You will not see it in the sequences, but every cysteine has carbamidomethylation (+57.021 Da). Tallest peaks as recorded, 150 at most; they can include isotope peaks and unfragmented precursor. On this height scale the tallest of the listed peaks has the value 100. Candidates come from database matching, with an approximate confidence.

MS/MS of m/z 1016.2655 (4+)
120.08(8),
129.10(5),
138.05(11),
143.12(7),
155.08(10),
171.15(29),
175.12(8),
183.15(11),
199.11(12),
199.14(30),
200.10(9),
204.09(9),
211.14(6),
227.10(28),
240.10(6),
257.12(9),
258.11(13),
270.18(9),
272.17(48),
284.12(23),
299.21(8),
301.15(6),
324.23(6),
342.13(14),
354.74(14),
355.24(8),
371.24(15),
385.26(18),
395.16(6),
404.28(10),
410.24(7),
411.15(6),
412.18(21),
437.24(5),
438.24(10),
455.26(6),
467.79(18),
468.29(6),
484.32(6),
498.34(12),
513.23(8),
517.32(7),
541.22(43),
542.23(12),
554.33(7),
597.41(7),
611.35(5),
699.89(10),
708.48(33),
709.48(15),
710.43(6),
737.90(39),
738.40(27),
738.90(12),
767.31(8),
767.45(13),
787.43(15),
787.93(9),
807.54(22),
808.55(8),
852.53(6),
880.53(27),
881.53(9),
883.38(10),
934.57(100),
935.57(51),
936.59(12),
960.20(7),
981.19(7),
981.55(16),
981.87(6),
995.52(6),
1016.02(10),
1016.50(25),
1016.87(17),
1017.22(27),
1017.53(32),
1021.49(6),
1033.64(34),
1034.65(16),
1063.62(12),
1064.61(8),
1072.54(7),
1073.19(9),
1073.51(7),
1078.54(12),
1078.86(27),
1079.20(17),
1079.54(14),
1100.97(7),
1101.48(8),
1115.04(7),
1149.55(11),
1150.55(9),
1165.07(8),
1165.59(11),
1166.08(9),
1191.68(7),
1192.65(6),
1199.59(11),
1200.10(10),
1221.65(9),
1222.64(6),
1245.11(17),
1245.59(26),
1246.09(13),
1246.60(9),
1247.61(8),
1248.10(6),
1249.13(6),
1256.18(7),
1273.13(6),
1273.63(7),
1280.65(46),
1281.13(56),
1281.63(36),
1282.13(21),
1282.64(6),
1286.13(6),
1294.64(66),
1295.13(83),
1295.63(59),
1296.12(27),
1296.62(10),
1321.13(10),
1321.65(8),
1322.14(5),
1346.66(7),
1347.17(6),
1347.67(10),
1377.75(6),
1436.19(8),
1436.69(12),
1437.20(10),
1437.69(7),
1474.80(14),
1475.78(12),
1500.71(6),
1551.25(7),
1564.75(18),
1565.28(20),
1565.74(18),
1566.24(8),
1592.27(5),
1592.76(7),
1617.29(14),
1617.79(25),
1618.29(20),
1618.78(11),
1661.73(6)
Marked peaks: 934.57 (y8) | 1295.13 (b24²⁺+i) | 1294.64 (b24²⁺) | 1295.63 (b24²⁺+2i) | 935.57 (y8+i) | 272.17 (y2) | 541.22 (int PGEQE) | 737.90 (y13²⁺) | 708.48 (y6) | 738.40 (y13²⁺+i) | 880.53 (b9) | 1296.12 (b24²⁺+3i) | 284.12 (int PGE) | 412.18 (int PGEQ) | 385.26 (y3) | 467.79 (y8²⁺) | 1564.75 (b29²⁺) | 1245.11 (b23²⁺) | 787.43 (y14²⁺) | 709.48 (y6+i) | 1474.80 (y13) | 342.13 (int PED) | 354.74 (y6²⁺) | 767.45 (b8) | 738.90 (y13²⁺+2i) | 542.23 (int PGEQE+i) | 1063.62 (y9) | 498.34 (y4) | 1436.69 (b27²⁺+i) | 1321.13 (y23²⁺) | 1437.20 (b27²⁺+2i) | 881.53 (b9+i) | 787.93 (y14²⁺+i) | 1221.65 (b12) | 270.18 (int VVA) | 257.12 (int AQG) | 175.12 (y1) | 355.24 (y6²⁺+i) | 120.08 (b2-NH3²⁺) | 1321.65 (y23²⁺+i) | 1165.07 (b22²⁺) | 1436.19 (b27²⁺) | 1191.68 (y10) | 554.33 (b5) | 1437.69 (b27²⁺+3i) | 1286.13 (b24-NH3²⁺) | 710.43 (b7) | 468.29 (y8²⁺+i) | 324.23 (int PIL) | 1377.75 (y12) | 1322.14 (y23²⁺+2i) | 611.35 (b6) | 437.24 (int PEPI)
Candidates:
* RVVAQGVGIPEDSIFTMADRGECVPGEQEPEPILIPR [very strong]
Mods: only the fixed ones; Chemical formula: C176H285N49O57S2; Calculated monoisotopic mass: 4061.0350 Da; Intensity explained: 46%; Cleavages seen: 19 of 36; Source protein: Protein AMBP (AMBP, P02760); Protein's organism: Homo sapiens; Observed mass: 4061.033 Da; Residues whose order the peaks leave open: R1-Q5, P10-D12, S13-I14, F15-E22, G26-E27, P30-E31, P32-I33

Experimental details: Source organism: Homo sapiens. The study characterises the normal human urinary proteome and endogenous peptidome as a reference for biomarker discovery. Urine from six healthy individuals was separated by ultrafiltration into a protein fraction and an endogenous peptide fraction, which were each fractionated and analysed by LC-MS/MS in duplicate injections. Sample details: material: urine; clinical group: healthy; extract: protein fraction (ultrafiltration retentate, digested); fraction: fraction 6; method: LC-MS/MS, Q Exactive. Spectra were acquired by HCD fragmentation.